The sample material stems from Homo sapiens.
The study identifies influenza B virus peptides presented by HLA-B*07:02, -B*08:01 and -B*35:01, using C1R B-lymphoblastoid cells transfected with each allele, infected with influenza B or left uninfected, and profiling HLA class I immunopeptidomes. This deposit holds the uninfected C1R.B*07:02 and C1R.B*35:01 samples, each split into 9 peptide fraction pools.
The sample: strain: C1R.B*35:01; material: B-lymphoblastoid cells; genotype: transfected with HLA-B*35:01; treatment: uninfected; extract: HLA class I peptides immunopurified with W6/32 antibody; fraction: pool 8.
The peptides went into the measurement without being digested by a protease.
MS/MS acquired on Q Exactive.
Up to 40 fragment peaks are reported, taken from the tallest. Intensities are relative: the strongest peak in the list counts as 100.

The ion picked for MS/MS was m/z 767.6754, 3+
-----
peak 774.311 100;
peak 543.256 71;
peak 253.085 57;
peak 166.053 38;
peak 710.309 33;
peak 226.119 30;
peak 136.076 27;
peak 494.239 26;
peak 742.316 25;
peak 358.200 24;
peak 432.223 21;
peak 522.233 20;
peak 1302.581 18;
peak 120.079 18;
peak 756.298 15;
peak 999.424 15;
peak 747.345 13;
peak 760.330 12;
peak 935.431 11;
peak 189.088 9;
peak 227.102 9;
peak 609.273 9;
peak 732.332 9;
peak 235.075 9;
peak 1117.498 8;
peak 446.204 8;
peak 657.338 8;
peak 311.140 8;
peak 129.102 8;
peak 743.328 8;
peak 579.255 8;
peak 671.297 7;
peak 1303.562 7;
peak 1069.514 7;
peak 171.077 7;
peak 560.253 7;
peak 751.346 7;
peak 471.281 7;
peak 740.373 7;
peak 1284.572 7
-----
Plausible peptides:
* FGYGYTAPPYGQPQPGFGYSM(+15.99) (prob. 90%)
Modified residues: oxidation on M21; Formula: C109H141N23O31S; Calculated mass: 2299.9885 Da; Error: +6.9 ppm; Share of listed intensity explained: 73%; Backbone bonds with an ion: 6 of 20; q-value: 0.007; From protein: Clathrin heavy chain 1 (CLTC, Q00610); Protein positions: 1655-1675; Organism: Homo sapiens; Precursor neutral mass: 2300.004 Da
Fragment assignments: 166.053 y1; 253.085 y2; 774.311 y7; 999.424 y9; 760.330 b7; 1117.498 b10; 1302.581 b12; 189.088 y2-CH4SO; 235.075 y2-H2O; 710.309 y7-CH4SO; 756.298 y7-H2O; 935.431 y9-CH4SO; 742.316 b7-H2O; 1284.572 b12-H2O; 732.332 a7; 226.119 int QP; 446.204 int PYGQ; 522.233 int PGFGY; 543.256 int PPYGQ; 120.079 imm(F); 136.076 imm(Y)